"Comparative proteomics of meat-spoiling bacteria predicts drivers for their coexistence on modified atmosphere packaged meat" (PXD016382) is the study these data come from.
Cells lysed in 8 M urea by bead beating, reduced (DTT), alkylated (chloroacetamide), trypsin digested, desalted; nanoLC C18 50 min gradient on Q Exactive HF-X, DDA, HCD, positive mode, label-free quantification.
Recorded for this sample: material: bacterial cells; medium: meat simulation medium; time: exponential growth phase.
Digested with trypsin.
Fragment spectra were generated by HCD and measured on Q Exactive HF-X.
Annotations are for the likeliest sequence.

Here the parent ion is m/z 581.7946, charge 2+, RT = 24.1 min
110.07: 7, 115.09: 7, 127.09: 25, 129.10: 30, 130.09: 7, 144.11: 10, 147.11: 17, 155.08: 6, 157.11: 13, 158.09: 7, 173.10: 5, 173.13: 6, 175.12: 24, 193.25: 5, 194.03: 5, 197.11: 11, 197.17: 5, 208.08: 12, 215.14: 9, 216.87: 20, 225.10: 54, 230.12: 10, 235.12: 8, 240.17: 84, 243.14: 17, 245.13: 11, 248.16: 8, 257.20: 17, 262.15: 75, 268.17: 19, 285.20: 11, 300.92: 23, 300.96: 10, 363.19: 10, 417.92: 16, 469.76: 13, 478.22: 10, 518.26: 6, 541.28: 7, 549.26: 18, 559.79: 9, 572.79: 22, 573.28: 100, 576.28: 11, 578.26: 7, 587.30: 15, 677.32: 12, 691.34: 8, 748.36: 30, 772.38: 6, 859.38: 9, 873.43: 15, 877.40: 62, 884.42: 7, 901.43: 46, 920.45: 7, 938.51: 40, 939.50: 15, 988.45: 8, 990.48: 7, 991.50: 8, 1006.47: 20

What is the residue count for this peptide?
It contains 10 residues.

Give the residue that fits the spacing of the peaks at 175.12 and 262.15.
Delta = 87.03; match: serine (S) (residue mass 87.03).

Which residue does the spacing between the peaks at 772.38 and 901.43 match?
Delta = 129.05; match: glutamate (E) (residue mass 129.04).

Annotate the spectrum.
157.11,y1-H2O
158.09,y1-NH3
175.12,y1
197.11,b2-NH3
245.13,y2-NH3
262.15,y2
572.79,p-H2O^2+
573.28,p-NH3^2+
576.28,y5
587.30,b5
772.38,b7
873.43,a8
884.42,b8-NH3
901.43,b8
988.45,b9
1006.47,y9

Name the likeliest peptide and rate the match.
RGMIEGQESR [99%]